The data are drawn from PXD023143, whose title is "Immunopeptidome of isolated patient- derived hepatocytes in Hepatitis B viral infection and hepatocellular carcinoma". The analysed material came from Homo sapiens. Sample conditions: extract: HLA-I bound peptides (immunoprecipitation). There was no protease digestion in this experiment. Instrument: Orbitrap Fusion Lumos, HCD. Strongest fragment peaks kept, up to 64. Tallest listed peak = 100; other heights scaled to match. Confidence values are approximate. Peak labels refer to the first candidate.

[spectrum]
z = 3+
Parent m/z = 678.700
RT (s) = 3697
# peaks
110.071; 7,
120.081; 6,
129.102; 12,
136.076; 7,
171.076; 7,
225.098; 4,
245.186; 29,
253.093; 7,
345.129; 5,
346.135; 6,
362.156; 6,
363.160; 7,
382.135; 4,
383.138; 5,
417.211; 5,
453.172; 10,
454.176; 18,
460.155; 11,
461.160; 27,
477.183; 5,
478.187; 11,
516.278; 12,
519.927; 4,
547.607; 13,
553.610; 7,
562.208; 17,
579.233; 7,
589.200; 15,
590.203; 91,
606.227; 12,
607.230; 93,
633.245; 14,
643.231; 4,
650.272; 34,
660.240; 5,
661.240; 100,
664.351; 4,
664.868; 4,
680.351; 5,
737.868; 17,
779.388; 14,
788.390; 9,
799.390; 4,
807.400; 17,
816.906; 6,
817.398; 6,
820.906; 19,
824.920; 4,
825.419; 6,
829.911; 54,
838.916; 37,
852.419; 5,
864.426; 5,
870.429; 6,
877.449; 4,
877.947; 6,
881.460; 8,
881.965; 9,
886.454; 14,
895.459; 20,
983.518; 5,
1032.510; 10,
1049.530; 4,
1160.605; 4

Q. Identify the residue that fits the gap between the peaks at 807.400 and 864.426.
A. Between the peaks lies a gap of 57.026, matching glycine (G), for which the residue mass is 57.021.

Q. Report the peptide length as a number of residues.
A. Number of residues: 21.

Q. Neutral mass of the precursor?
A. (m/z − 1.00728) × 3 = 2033.078 Da.

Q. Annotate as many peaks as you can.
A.
* 245.186 = y2 +IL
* 417.211 = b5
* 516.278 = b6 +V
* 807.400 = b8 +YQ
* 864.426 = b9 +G
* 1032.510 = b11 +PA
* 1160.605 = b12 +K
* 680.351 = b15^2 +GAA
* 737.868 = b16^2 +D
* 788.390 = b17^2 +T
* 838.916 = b18^2 +T
* 895.459 = b19^2 +I
* 779.388 = b17-H2O^2
* 829.911 = b18-H2O^2
* 886.454 = b19-H2O^2
* 136.076 = Y immonium

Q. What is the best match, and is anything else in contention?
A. SGSGKVYQGPAKGAADTTIIL
Confidence: 0.99

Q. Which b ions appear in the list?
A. b5, b6, b8, b9, b11, b12, b15, b16, b17, b18 and b19.

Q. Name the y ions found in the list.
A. y2.

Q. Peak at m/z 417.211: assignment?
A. The ion observed at m/z 417.211 is b5. It represents the first 5 residues (SGSGK), charge 1+.